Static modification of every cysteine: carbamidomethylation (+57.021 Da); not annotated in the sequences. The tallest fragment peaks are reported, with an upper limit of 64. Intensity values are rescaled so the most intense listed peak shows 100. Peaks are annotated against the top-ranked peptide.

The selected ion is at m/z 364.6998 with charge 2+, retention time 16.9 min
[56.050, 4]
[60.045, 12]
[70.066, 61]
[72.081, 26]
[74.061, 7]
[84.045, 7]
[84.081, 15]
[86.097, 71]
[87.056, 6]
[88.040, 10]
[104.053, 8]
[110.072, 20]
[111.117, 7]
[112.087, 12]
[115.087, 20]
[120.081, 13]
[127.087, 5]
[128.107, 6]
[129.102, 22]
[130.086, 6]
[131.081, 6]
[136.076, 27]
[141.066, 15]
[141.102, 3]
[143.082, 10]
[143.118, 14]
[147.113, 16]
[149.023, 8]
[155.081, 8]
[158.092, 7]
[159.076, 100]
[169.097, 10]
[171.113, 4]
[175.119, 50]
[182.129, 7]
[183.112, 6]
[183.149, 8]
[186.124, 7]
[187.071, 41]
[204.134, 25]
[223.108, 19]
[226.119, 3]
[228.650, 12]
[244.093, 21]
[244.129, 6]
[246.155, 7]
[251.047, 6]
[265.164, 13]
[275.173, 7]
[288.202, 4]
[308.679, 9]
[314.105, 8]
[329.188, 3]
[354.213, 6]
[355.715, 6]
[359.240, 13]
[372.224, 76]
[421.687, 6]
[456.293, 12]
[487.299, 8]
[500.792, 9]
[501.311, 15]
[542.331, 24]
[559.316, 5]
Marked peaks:
70.066 immonium P
84.081 immonium K-NH3
86.097 immonium L/I
88.040 a1
129.102 y1-H2O
130.086 y1-NH3
141.102 int. PA-CO
143.118 int. GL-CO
147.113 y1
159.076 a2
169.097 int. PA
171.113 int. GL
186.124 y2-H2O
187.071 b2
204.134 y2
226.119 int. PAG
244.093 b3
275.173 y3
354.213 y4-H2O
372.224 y4
542.331 y6
Possible identities:
* DAGLPAGK (0.99)
Calculated mass: 727.3865 Da
Precursor error: -1.9 ppm
Intensity explained: 54%
Backbone bonds with an ion: 6 of 7
Neutral mass: 727.385 Da
Residues the ladder does not order: D1-A2

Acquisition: Species of origin: Frankia alni ACN14a. Conditions of this sample: strain: ACN14a. The digesting enzyme was trypsin. Instrument for these spectra: Q Exactive.